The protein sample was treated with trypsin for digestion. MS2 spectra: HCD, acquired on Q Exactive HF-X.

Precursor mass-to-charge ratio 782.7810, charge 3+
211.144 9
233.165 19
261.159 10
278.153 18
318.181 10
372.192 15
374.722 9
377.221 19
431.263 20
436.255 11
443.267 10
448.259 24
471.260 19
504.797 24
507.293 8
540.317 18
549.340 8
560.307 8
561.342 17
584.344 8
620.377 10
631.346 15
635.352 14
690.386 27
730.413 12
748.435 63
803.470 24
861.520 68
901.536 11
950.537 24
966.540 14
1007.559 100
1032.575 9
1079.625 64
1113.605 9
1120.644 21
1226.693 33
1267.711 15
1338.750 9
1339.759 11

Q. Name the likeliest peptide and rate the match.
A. IPPAGLAQIFAFIGFLELAVMK
Match confidence: high, 95%
Other candidates: PIPAGLAQIFAFIGFLELAVMK [very low, 5%]

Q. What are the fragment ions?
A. b2 211.144, internal IF-28 233.165, internal IF 261.159, y2 278.153, internal FIG 318.181, y3 377.221, internal IGFL 431.263, b5 436.255, y4 448.259, internal PPAGLA 507.293, b6 549.340, y5 561.342, b7 620.377, y6 690.386, b8 748.435, y7 803.470, b9 861.520, y8 950.537, y9 1007.559, b11 1079.625, y10 1120.644, b12 1226.693, y11 1267.711, y12 1338.750, y12+i 1339.759

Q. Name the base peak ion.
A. m/z 1007.559: y9, the last 9 residues (GFLELAVMK), charge 1+.

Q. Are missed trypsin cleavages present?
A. Zero missed sites.

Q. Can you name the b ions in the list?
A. b2, b5, b6, b7, b8, b9, b11 and b12.

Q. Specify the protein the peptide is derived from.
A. Light harvesting complex protein (LHCP48, D8LNK6), residues 123 to 144 (shared; other genes: 13).